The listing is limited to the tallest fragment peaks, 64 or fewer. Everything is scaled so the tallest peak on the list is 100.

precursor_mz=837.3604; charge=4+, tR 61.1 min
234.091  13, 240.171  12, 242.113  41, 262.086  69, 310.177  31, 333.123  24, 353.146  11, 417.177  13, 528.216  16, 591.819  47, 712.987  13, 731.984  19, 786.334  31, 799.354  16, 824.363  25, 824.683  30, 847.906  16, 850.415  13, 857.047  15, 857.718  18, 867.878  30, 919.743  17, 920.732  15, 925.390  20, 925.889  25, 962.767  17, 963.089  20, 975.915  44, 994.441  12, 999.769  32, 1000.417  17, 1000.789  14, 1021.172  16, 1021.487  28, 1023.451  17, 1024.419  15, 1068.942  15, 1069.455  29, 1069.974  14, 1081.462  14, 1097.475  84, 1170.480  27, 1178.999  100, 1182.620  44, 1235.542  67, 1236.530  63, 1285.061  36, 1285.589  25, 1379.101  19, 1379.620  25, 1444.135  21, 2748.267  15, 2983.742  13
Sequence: TC(cam)AQEGMVLYGWTDHSAC(cam)RPAC(cam)PAGMEYK (confidence 99%)
Mods: carbamidomethylation on C2, carbamidomethylation on C18 and carbamidomethylation on C22
Molecular formula: C141H212N40O45S5
Precursor mass error: -0.3 ppm
Matched intensity: 51%
Cleavages seen: 14 of 28
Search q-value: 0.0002
Source protein: von Willebrand factor (Vwf, Q8CIZ8)
Location: 274-302
Organism: Mus musculus
Fragment assignments:
1178.999  y20^2
1097.475  y19^2
262.086  b2
1235.542  y21^2
975.915  y17^2
1285.061  y22^2
786.334  y20^3
310.177  y2
867.878  y15^2
1170.480  y20-NH3^2
925.889  y16^2 13C
333.123  b3
925.390  y16^2
731.984  y19^3
1379.101  y24^2
919.743  y24^3
962.767  y25^3
799.354  y14^2
1068.942  y18^2
857.047  y22^3
234.091  a2
417.177  int EGMV

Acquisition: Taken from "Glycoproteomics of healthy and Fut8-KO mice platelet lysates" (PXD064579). The biological source of the sample is Mus musculus. Recorded for this sample: material: platelet lysate; extract: HILIC glycopeptide enrichment of tryptic peptides. The protease here was trypsin. The spectra come from Orbitrap Exploris 480, and fragmentation was by HCD.